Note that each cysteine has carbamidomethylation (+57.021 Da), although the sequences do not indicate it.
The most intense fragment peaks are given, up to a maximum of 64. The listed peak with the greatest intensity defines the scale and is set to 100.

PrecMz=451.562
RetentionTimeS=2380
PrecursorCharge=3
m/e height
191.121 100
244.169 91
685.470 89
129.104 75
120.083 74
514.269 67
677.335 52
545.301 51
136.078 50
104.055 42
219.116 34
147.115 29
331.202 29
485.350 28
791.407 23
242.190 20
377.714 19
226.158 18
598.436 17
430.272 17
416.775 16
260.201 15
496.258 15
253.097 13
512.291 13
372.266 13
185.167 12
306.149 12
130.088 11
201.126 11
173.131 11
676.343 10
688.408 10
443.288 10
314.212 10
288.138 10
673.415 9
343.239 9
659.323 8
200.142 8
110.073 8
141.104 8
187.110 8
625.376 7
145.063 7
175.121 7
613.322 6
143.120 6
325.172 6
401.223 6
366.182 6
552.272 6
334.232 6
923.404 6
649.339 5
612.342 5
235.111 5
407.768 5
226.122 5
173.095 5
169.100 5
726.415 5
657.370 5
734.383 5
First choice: ERLDYMDVSPK
P(correct): 99%
PTMs: none | Chemical formula: C58H93N15O20S | Matched intensity: 53% | Measured neutral mass: 1351.664 Da | Residues whose order the peaks leave open: E1-D4
Labelled peaks: 104.055 is M immonium, 129.104 is y_1-H2O, 130.088 is y_1-NH3, 136.078 is Y immonium, 147.115 is y_1, 191.121 is b_3-H2O++, 226.158 is y_2-H2O, 244.169 is y_2, 331.202 is y_3, 430.272 is y_4, 496.258 is b_4-H2O, 514.269 is b_4, 545.301 is y_5, 649.339 is a_5, 659.323 is b_5-H2O, 676.343 is y_6, 677.335 is b_5, 923.404 is b_7

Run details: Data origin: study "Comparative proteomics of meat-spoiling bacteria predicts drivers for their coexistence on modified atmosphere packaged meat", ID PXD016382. Experimental condition: material: bacterial cells; medium: meat simulation medium; time: exponential growth phase. Proteolysis: trypsin. Instrument: Q Exactive HF-X, HCD.